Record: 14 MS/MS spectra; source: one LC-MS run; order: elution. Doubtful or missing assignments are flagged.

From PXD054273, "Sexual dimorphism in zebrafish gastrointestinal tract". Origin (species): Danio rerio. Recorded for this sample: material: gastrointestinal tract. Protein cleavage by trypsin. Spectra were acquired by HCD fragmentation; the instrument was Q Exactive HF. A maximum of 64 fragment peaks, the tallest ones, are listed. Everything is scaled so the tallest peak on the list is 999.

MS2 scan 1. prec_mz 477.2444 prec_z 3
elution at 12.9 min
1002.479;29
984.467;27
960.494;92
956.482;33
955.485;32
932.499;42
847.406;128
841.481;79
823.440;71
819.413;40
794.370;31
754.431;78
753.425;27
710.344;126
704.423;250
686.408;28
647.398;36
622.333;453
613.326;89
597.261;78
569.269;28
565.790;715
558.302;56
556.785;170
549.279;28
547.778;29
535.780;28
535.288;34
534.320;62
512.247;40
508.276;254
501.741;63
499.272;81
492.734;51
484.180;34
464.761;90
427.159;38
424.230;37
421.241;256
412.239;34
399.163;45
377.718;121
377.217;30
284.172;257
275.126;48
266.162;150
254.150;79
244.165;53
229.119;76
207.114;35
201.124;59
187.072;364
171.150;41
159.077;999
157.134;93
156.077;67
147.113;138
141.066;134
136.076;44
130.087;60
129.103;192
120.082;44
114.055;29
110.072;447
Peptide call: unassigned

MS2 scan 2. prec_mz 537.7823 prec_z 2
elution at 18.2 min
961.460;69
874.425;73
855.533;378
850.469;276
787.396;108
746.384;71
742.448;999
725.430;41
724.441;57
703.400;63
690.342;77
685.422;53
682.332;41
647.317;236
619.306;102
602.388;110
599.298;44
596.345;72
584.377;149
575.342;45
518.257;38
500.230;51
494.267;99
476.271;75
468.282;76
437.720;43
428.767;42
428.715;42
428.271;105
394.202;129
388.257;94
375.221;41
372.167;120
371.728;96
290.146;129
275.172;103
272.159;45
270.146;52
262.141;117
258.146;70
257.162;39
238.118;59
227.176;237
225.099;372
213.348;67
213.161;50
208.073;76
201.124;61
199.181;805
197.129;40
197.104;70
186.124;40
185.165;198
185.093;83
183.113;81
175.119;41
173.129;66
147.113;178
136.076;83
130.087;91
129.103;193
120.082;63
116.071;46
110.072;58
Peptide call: SHFQVTLDK
Confidence: secure, 99%
PTMs: none | Elemental formula: C48H75N13O15 | Peptide ends: one end was not made by the enzyme | Stretches of unproven order: none
Ions assigned:
- immonium H, 110.072
- immonium F, 120.082
- y1-H2O, 129.103
- y1-NH3, 130.087
- y1, 147.113
- a2, 197.104
- b2, 225.099
- y2, 262.141
- b3, 372.167
- y3, 375.221
- y4, 476.271
- y8++, 494.267
- b4, 500.230
- y5, 575.342
- b5, 599.298
- b6-H2O, 682.332
- y6, 703.400
- y7, 850.469

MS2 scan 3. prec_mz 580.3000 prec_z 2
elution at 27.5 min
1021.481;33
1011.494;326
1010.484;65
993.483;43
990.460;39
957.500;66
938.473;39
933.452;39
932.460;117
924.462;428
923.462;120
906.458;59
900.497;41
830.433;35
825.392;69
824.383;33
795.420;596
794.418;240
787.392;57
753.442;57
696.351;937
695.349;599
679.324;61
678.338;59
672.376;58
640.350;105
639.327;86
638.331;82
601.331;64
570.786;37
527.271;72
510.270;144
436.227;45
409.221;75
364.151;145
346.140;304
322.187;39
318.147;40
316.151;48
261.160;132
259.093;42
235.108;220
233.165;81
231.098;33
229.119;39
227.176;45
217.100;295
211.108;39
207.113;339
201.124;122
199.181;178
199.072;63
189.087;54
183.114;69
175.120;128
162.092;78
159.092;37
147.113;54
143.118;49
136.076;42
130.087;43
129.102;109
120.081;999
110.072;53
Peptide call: EEFLLNTHR isolated at M+1
Confidence: uncertain, 60%
Ions assigned:
- immonium H, 110.072
- immonium F, 120.081
- y1, 175.120
- a2, 231.098
- b2, 259.093
- y4, 527.271
- precursor-H2O++, 570.786
- y5, 640.350
- y6, 753.442
- y7, 900.497

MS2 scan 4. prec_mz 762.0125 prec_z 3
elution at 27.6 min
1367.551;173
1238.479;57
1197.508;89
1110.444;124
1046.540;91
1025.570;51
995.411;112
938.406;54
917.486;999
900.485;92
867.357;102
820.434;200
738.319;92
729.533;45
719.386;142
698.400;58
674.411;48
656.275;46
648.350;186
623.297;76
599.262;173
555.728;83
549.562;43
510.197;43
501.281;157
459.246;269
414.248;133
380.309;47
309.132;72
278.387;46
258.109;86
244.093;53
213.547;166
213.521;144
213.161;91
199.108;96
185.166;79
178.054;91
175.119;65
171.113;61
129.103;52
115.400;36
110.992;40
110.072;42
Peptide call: NH(+57.02)NSIDEQDQEPTAFSPAAR
Confidence: uncertain, 60%
Competing matches: (+57.02)-NHNSIDEQDQEPTAFSPAAR (outside chance, 10%)
Too few site-determining ions to place the modification firmly.
Ions assigned, assuming the first:
- immonium H, 110.072
- int(PT-CO), 171.113
- y1, 175.119
- int(PT), 199.108
- int(QD), 244.093
- int(EQ), 258.109
- b2, 309.132
- y4, 414.248
- y9++, 459.246
- y5, 501.281
- b9++, 555.728
- b5, 623.297
- y6, 648.350
- y7, 719.386
- b6, 738.319
- y8, 820.434
- b7, 867.357
- y9, 917.486
- b8, 995.411
- y10, 1046.540
- b9, 1110.444
- b11, 1367.551

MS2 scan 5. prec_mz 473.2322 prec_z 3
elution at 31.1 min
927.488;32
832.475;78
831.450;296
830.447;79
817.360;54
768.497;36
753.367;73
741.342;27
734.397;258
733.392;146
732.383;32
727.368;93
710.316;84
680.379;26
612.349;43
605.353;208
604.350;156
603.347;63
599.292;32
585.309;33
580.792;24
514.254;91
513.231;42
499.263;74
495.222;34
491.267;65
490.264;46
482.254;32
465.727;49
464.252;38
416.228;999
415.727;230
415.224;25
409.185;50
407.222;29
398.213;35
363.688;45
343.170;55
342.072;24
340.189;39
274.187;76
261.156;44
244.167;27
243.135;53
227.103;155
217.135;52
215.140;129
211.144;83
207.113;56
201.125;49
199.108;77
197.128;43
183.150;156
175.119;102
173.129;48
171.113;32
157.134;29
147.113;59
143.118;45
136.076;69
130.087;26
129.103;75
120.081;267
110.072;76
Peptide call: EIFPIAM(+15.99)THADR isolated at M+1
Confidence: uncertain, 50%
Ions assigned:
- immonium H, 110.072
- immonium F, 120.081
- y1, 175.119
- a2, 215.140
- b2, 243.135
- y3-H2O, 343.170
- y7++, 409.185
- y8++, 465.727
- y9-CH4SO++, 482.254
- y9++, 514.254
- y5, 599.292
- y7-CH4SO, 753.367
- y7, 817.360

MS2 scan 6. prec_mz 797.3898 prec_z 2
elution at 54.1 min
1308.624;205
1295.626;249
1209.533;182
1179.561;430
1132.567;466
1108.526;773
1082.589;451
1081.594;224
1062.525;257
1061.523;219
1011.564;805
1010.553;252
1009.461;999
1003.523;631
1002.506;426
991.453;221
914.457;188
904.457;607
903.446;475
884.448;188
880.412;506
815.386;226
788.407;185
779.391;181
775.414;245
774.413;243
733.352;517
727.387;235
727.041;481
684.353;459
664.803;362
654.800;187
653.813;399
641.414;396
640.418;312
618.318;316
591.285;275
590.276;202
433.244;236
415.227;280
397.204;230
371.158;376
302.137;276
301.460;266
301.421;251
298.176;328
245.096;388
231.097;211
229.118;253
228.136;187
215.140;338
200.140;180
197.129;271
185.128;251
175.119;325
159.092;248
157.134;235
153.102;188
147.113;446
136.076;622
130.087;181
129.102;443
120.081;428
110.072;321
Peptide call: ALTEAVEFDNSIER
Confidence: secure, 99%
PTMs: none | Elemental formula: C68H108N18O26 | Peptide ends: one end was not made by the enzyme | Stretches of unproven order: A1-L2, N10-E13
Ions assigned:
- immonium F, 120.081
- a2, 157.134
- y1, 175.119
- b2, 185.128
- int(TEA), 302.137
- b4-H2O, 397.204
- b4, 415.227
- y10++, 590.276
- y5, 618.318
- y11++, 654.800
- y6, 733.352
- y7, 880.412
- y8-H2O, 991.453
- y8, 1009.461
- y9, 1108.526
- y10, 1179.561
- y11, 1308.624

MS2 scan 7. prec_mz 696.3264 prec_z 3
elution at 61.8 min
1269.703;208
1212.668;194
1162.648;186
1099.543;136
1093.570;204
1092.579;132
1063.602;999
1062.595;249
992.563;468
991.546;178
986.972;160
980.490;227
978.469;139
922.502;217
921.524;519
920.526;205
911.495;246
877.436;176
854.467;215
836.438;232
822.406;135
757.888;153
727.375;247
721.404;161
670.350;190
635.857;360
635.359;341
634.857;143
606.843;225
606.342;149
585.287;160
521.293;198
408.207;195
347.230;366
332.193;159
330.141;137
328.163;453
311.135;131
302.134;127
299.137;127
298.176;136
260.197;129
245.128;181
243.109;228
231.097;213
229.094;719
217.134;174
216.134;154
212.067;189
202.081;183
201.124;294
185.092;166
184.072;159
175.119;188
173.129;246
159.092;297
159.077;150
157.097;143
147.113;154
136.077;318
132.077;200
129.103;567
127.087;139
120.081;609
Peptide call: TEALSNNAGEDFDTVLSSSK isolated at M+2
Confidence: probable, 85%
PTMs: none | Elemental formula: C86H137N23O37 | Stretches of unproven order: T1-E2, L4-F12, T14-V15
Ions assigned:
- immonium F, 120.081
- y1-H2O, 129.103
- y1, 147.113
- y2-H2O, 216.134
- b2, 231.097
- b3, 302.134
- y4, 408.207
- y5, 521.293
- y7, 721.404
- y8, 836.438

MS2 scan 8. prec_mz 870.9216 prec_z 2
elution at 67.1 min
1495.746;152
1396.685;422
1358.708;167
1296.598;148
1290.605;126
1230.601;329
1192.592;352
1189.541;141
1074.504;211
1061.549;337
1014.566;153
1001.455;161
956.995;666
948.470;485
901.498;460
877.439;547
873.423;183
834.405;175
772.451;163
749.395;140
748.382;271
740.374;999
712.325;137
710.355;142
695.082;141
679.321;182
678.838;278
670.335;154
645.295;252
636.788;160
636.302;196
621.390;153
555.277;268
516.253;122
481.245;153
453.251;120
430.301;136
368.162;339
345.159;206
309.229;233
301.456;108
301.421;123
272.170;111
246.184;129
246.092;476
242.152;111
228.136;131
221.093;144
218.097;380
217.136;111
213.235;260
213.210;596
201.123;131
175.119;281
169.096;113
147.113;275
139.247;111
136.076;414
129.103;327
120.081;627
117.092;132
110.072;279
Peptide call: (+43.01)-MAVGFMLAHPYGFTR
Confidence: uncertain, 40%
Ions assigned:
- immonium H, 110.072
- immonium F, 120.081
- immonium Y, 136.076
- y1, 175.119
- a2, 218.097
- int(YG), 221.093
- int(AVG), 228.136
- b2, 246.092
- b3, 345.159
- int(YGF), 368.162
- y11++, 670.335
- y6, 740.374
- y13++, 748.382
- y7, 877.439
- y8, 948.470
- y9, 1061.549
- y10, 1192.592
- y12, 1396.685
- y13, 1495.746

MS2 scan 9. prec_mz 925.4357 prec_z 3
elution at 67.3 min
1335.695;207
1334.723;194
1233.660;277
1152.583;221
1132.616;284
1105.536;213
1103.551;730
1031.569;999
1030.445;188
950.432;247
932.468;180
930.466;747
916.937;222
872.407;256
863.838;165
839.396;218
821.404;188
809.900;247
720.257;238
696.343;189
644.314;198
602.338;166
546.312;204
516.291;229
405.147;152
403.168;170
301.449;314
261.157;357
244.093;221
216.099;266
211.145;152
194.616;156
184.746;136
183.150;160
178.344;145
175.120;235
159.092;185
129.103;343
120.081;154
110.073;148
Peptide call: NEPNNHAGPC(+57.02)VTM(+15.99)TTTPLAGFWVNK isolated at M+2
Confidence: favoured, 70%
Competing matches: NEP(+15.99)NNHAGPC(+57.02)VTMTTTPLAGFWVNK isolated at M+2 (outside chance, 10%); NEPNNHAGP(+15.99)C(+57.02)VTMTTTPLAGFWVNK isolated at M+2 (outside chance, 10%)
Too few site-determining ions to place the modification firmly.
Ions assigned, assuming the first:
- immonium H, 110.073
- immonium F, 120.081
- y1-H2O, 129.103
- immonium W, 159.092
- a2, 216.099
- b2, 244.093
- y2, 261.157
- y9++, 516.291
- y4, 546.312
- y9, 1031.569
- y10, 1132.616
- y11, 1233.660
- y12, 1334.723

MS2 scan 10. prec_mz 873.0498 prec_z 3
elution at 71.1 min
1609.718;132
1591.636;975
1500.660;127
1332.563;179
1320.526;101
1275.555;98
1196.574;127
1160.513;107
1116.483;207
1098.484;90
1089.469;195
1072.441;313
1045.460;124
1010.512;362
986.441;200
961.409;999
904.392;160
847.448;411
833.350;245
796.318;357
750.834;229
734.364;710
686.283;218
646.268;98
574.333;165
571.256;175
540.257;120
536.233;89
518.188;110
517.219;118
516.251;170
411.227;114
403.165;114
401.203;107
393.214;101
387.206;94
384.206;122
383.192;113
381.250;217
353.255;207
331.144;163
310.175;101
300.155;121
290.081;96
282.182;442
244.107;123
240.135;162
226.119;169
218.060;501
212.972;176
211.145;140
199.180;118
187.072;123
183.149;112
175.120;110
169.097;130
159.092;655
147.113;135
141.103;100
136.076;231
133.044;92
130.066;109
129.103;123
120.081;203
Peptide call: LIC(+57.02)ELDGEDAPAGWQGAFDC(+57.02)TYK isolated at M+1
Confidence: secure, 99%
PTMs: carbamidomethylation on C3 and carbamidomethylation on C20 | Elemental formula: C114H166N28O39S2 | Stretches of unproven order: L1-C3, L5-D9, P11-A12
Ions assigned:
- immonium F, 120.081
- y1-H2O, 129.103
- immonium C(cam), 133.044
- immonium Y, 136.076
- int(AP-CO), 141.103
- y1, 147.113
- immonium W, 159.092
- int(AP), 169.097
- int(GE), 187.072
- a2, 199.180
- int(PAG), 226.119
- int(APA), 240.135
- int(GW), 244.107
- int(C(+57.02)E), 290.081
- y2, 310.175
- b3, 387.206
- y3-H2O, 393.214
- int(IC(+57.02)E), 403.165
- y3, 411.227
- b4, 516.251
- y9-H2O++, 536.233
- int(PAGWQ), 540.257
- y4, 571.256
- y5, 686.283
- y13++, 750.834
- y6, 833.350
- y7, 904.392
- y8, 961.409
- b9, 1045.460
- y9-NH3, 1072.441
- y9, 1089.469
- b10-H2O, 1098.484
- b10, 1116.483
- y10, 1275.555
- y11, 1332.563
- y13, 1500.660

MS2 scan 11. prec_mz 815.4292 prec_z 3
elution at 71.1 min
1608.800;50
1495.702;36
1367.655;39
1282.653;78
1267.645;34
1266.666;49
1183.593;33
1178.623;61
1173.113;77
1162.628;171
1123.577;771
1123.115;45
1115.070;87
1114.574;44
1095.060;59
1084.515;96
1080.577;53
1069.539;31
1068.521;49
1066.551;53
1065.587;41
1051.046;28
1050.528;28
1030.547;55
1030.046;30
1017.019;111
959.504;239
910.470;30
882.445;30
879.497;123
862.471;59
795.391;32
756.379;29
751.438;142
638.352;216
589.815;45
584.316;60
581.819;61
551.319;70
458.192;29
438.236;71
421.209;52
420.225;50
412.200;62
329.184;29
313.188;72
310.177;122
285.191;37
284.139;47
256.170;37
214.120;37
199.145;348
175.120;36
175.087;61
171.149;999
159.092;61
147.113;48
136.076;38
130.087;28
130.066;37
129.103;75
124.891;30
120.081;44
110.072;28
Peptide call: VVGGVDVRPNSW(+15.99)PWQISLQYK
Confidence: favoured, 65%
Competing matches: VVGGVDVRPNSWP(+15.99)WQISLQYK (outside chance, 5%)
Too few site-determining ions to place the modification firmly.
Ions assigned, assuming the first:
- y1-H2O, 129.103
- y1-NH3, 130.087
- immonium Y, 136.076
- y1, 147.113
- immonium W, 159.092
- a2, 171.149
- b2, 199.145
- int(VGG), 214.120
- b3, 256.170
- int(PW), 284.139
- a4, 285.191
- y2, 310.177
- b4, 313.188
- int(QIS), 329.184
- int(PWQ), 412.200
- y3-H2O, 420.225
- y3-NH3, 421.209
- y3, 438.236
- y4, 551.319
- y9++, 581.819
- y5, 638.352
- y6, 751.438
- b9-NH3, 862.471
- b9, 879.497
- y15++, 959.504
- y16++, 1017.019
- y8, 1065.587
- y17++, 1066.551
- b11, 1080.577
- y18++, 1095.060
- y19-H2O++, 1114.574
- y19-NH3++, 1115.070
- y19++, 1123.577
- y9, 1162.628
- y20++, 1173.113
- b12, 1282.653

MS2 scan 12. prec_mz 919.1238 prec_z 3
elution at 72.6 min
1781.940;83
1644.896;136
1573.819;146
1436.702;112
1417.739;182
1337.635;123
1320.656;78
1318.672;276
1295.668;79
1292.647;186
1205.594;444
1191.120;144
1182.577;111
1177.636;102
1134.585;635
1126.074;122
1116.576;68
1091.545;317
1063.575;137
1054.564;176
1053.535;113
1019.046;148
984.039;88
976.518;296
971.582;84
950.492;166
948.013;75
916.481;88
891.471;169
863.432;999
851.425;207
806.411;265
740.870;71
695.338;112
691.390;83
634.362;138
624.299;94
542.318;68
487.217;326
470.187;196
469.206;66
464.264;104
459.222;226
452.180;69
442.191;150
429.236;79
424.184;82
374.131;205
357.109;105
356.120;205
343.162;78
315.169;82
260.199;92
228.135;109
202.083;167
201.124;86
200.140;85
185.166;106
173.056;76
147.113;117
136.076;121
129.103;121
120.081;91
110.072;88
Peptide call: GDSNIC(+57.02)AAAIHAGVVLNDIGGDC(+57.02)TLLK isolated at M+1
Confidence: secure, 99%
PTMs: carbamidomethylation on C6 and carbamidomethylation on C23 | Elemental formula: C115H192N34O40S2 | Stretches of unproven order: G1-D2, S3-N4, H11-A12, G13-V14, G21-D22, C23-L25
Ions assigned:
- immonium H, 110.072
- y1-H2O, 129.103
- y1, 147.113
- b2, 173.056
- int(NI-CO), 200.140
- int(SN), 202.083
- int(NI), 228.135
- y2, 260.199
- int(SNI), 315.169
- int(LND), 343.162
- b4-H2O, 356.120
- b4-NH3, 357.109
- b4, 374.131
- a5, 459.222
- b5-H2O, 469.206
- b5-NH3, 470.187
- b5, 487.217
- y5, 634.362
- y7, 806.411
- y8, 863.432
- y17++, 891.471
- y18++, 948.013
- y9, 976.518
- y20++, 1019.046
- y21++, 1054.564
- y10, 1091.545
- y22-NH3++, 1126.074
- y22++, 1134.585
- y23++, 1191.120
- y11, 1205.594
- y12, 1318.672
- b14, 1337.635
- y13, 1417.739
- b15, 1436.702
- y15, 1573.819
- y17, 1781.940

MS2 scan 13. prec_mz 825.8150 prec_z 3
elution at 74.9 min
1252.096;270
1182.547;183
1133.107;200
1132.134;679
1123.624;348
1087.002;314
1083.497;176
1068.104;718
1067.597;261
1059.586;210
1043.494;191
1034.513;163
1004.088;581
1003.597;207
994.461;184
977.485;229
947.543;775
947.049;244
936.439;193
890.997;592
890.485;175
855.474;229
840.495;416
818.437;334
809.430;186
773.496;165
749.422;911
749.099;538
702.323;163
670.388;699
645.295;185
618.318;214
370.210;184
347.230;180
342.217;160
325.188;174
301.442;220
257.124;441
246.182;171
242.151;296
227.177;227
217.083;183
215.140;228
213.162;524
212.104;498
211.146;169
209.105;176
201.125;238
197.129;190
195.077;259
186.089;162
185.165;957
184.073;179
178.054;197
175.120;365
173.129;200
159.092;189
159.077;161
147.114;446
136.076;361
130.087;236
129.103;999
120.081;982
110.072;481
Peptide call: VIQQLLALRPDQQLHIFN(+0.98)SLK
Confidence: uncertain, 50%
Competing matches: VIQQLLALRPDQQ(+0.98)LHIFNSLK (outside chance, 15%); VIQQLLALRPDQ(+0.98)QLHIFNSLK (outside chance, 10%)
Ions assigned, assuming the first:
- immonium H, 110.072
- immonium F, 120.081
- y1-H2O, 129.103
- y1-NH3, 130.087
- y1, 147.114
- a2, 185.165
- b2, 213.162
- y3, 347.230
- int(IQQ), 370.210
- y14++, 855.474
- y15++, 890.997
- y16++, 947.543
- y17++, 1004.088
- y18-NH3++, 1059.586
- y18++, 1068.104
- y19-NH3++, 1123.624
- y19++, 1132.134

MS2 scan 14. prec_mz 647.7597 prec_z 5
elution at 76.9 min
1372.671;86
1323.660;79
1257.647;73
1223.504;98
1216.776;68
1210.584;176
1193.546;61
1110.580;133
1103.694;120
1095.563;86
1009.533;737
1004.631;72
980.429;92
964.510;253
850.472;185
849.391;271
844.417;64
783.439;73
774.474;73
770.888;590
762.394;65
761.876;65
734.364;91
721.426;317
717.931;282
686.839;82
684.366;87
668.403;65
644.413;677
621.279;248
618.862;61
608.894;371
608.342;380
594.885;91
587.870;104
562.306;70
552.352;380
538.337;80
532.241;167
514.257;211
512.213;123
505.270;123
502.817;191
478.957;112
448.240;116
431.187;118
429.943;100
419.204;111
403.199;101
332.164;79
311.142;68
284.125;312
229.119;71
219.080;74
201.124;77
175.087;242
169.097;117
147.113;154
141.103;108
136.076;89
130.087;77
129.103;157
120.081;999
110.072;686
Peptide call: KILSHNVIVVIAM(+15.99)LFPADFTPEVHVSVDK
Confidence: secure, 99%
PTMs: oxidation on M13 | Elemental formula: C150H240N36O41S | Peptide ends: one end was not made by the enzyme | Stretches of unproven order: K1-V9, P16-A17, P21-E22, H24-V25, S26-D28
Ions assigned:
- immonium H, 110.072
- immonium F, 120.081
- y1-H2O, 129.103
- y1-NH3, 130.087
- int(PA-CO), 141.103
- y1, 147.113
- int(PA), 169.097
- int(LS), 201.124
- int(AM(+15.99)), 219.080
- int(EV), 229.119
- int(PAD), 284.125
- int(IAM(+15.99)), 332.164
- b12+++, 429.943
- y4, 448.240
- b13+++, 478.957
- b9++, 502.817
- y9++, 505.270
- y14+++, 514.257
- int(PADFT), 532.241
- b10++, 552.352
- b11++, 608.894
- b12++, 644.413
- y6, 684.366
- y12++, 686.839
- b13++, 717.931
- y14-H2O++, 761.876
- y14++, 770.888
- b14++, 774.474
- y7, 783.439
- y15++, 844.417
- b9, 1004.631
- y9, 1009.533
- b10, 1103.694
- y10, 1110.580
- b11, 1216.776
- y11, 1257.647
- y12, 1372.671